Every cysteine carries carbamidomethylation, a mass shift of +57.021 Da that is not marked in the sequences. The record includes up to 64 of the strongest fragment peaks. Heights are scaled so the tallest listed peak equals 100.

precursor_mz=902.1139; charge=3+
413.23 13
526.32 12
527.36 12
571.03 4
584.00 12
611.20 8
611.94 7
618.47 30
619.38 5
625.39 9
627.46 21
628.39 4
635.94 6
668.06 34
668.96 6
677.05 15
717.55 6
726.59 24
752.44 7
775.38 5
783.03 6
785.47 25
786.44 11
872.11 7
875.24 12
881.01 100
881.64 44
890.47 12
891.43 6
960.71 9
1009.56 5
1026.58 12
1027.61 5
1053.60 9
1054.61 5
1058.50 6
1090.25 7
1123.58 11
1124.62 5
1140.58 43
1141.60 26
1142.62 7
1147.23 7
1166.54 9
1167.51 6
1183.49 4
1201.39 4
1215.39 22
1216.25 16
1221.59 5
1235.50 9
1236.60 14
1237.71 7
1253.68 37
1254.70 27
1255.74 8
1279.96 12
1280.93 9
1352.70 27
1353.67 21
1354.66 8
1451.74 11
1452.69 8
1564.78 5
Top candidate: RM[Oxidation]PCAE[Methyl]DYLSVVLNQLCVLHEK
Probability correct: 60%
Not ruled out: R[Methyl]M[Oxidation]PCAEDYLSVVLNQLCVLHEK (prob. 20%); RM[Oxidation]PCAED[Methyl]YLSVVLNQLCVLHEK (prob. 5%); something unlisted (prob. 15%)
Protein's organism: Homo sapiens
Explained peaks for the leading candidate: 413.23 y3+, 526.32 y4+, 527.36 b8++, 571.03 y9++, 584.00 b9++, 625.39 y5+, 627.46 b10++ or y10++, 668.06 b11-H2O++ or y11-H2O++, 677.05 y11++ or b11++, 726.59 y12++ or b12++, 775.38 b6+, 783.03 b13++, 785.47 y6+, 786.44 y6+ M+1, 890.47 b7+, 891.43 b7+ M+1, 960.71 b16++, 1009.56 y8-NH3+, 1026.58 y8+, 1027.61 y8+ M+1, 1090.25 b18++, 1123.58 y9-NH3+, 1124.62 y9-NH3+ M+1, 1140.58 y9+, 1141.60 y9+ M+1, 1166.54 b9+, 1167.51 b9+ M+1, 1201.39 y20++, 1215.39 b20++, 1235.50 b10-H2O+, 1236.60 b10-NH3+ or y10-NH3+, 1253.68 y10+, 1254.70 y10+ M+1, 1279.96 b21++, 1352.70 y11+ or b11+, 1451.74 b12+ or y12+, 1564.78 b13+

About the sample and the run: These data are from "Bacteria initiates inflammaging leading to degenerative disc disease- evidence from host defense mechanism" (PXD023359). The sample derives from Homo sapiens. Experimental condition: clinical group: degenerated disc. Proteolytic enzyme: trypsin. Spectra were recorded on LTQ Orbitrap Velos using CID fragmentation. MS2 resolution: low (0.5 m/z tolerance).